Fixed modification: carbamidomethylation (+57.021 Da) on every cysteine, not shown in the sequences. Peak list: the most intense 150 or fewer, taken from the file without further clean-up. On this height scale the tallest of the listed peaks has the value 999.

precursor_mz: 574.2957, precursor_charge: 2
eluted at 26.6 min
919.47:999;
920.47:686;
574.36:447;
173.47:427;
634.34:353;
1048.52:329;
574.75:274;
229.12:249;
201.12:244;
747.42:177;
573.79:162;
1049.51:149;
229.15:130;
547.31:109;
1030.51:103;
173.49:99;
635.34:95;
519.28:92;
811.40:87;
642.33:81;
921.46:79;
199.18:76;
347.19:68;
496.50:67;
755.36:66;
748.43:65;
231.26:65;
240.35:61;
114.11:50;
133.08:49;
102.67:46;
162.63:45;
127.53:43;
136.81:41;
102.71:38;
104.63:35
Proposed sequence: VEGDISSIAEK
Match confidence: firm
Chemical formula: C48H82N12O20 | Backbone bonds with an ion: 6 of 10 | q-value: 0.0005 | From protein: Hydroxymethylglutaryl-CoA synthase (hcs1, B6K6Z8) | Species: Schizosaccharomyces japonicus | Neutral mass: 1146.577 Da | Residues whose order the peaks leave open: G3-D4, S7-I8, A9-K11
Matched peaks:
  919.47 y9+
  920.47 y9+ M+1
  634.34 y6+
  1048.52 y10+
  229.12 b2+
  201.12 a2+
  747.42 y7+
  1049.51 y10+ M+1
  547.31 y5+
  635.34 y6+ M+1
  347.19 y3+
  748.43 y7+ M+1

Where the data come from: The sample is from Schizosaccharomyces japonicus. Experimental condition: material: vegetative cells; genotype: parental strain (untagged); treatment: no bait (parental control); extract: streptavidin enrichment of biotinylated proteins. The digest was prepared with trypsin. Instrument: Orbitrap Fusion; fragmentation: HCD.